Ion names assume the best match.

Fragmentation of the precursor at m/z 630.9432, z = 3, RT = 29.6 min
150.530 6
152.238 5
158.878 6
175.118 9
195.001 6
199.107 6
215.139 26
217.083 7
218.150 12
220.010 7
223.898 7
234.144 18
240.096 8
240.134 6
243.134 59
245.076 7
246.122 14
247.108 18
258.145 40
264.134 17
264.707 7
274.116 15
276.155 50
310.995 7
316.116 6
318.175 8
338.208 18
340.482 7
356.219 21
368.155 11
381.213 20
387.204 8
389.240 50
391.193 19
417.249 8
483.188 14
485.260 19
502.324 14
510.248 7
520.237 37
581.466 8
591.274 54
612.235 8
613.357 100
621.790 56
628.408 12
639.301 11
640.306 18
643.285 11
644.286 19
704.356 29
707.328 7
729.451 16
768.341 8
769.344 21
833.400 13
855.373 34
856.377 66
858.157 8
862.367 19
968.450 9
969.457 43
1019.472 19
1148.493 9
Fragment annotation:
175.118	y1
391.193	y3
520.237	y4
591.274	y5
704.356	y6
833.400	y7
1019.472	y9
1148.493	y10
240.096	b2-H2O
368.155	b3-H2O
483.188	b4-H2O
ID: EQQDEIEGEELAESER (prob. 99%)
Mods: none; Calculated monoisotopic mass: 1889.8127 Da; Precursor mass error: -2.6 ppm; Backbone bonds with an ion: 8 of 15; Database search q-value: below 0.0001; From protein: Essential nuclear protein 1 (ENP1, P38333); Organism: Saccharomyces cerevisiae; Order not shown by the fragments: E1-I6, G8-E9, S14-E15
Likely interfering peptide: QYLSEEEFSK [z=2] - y2 234.144, y3 381.213, y5 639.301, y6 768.341, y7 855.373

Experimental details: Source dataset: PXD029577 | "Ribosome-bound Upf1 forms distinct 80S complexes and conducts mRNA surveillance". The sample is from Saccharomyces cerevisiae. The study asks when and how the nonsense-mediated mRNA decay factors Upf1, Upf2 and Upf3 associate with ribosomes in yeast. FLAG-tagged wild-type and mutant Upf proteins were immunopurified with their bound ribosomes, and the input and immunopurified ribosome fractions were analysed by mass spectrometry. Biological triplicates of each strain were measured in technical triplicate. The sample: method: Orbitrap Fusion Lumos, C-terminal FLAG tag dataset. Proteolysis was carried out with trypsin.